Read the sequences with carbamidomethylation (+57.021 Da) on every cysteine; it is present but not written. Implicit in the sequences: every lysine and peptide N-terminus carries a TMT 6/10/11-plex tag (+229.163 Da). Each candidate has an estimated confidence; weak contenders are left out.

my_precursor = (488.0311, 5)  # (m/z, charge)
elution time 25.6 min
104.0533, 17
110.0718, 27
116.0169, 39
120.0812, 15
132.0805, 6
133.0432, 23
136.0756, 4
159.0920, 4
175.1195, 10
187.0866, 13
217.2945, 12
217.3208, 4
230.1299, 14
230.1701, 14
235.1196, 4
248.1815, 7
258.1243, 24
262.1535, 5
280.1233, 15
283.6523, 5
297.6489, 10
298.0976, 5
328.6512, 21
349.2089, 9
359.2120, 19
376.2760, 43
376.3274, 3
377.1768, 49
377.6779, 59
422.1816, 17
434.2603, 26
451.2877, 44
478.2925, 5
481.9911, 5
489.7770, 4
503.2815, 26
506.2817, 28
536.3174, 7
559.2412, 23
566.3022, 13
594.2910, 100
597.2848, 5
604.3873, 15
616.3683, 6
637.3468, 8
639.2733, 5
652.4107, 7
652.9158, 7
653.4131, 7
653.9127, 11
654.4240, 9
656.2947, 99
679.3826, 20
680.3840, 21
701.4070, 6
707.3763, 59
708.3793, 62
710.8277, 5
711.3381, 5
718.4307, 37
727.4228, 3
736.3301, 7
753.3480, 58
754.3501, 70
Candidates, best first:
#1 EFMNQHWYHCHTCK | probable, 90%
Mods: only the fixed ones; Theoretical neutral mass: 2435.1127 Da; Mass error: +2.6 ppm; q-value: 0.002; Observed mass: 2435.119 Da; Residues whose order the peaks leave open: M3-H6, W7-C13
Assignments:
ion	m/z
Imm-M	104.0533
Imm-H	110.0718
Imm-F	120.0812
Imm-C(cam)	133.0432
Imm-Y	136.0756
Imm-W	159.0920
cleaved tag	230.1701
b1	359.2120
y1	376.2760
b2	506.2817
y8++	710.8277
Probably co-isolated: GFCLPPHCSR/3 at m/z 487.24, with y1 175.1195, y2 262.1535, y3 422.1816, b2 434.2603, y4 559.2412, b3 594.2910, y5 656.2947, b4 707.3763, y6 753.3480

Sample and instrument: This sample is of Rattus norvegicus origin. The sample: material: adenohypophysis; multiplexed conditions: negative control and GnRH (gonadorelin) treated. Protein digestion was performed with trypsin. Fragment spectra were generated by HCD and measured on Q Exactive HF.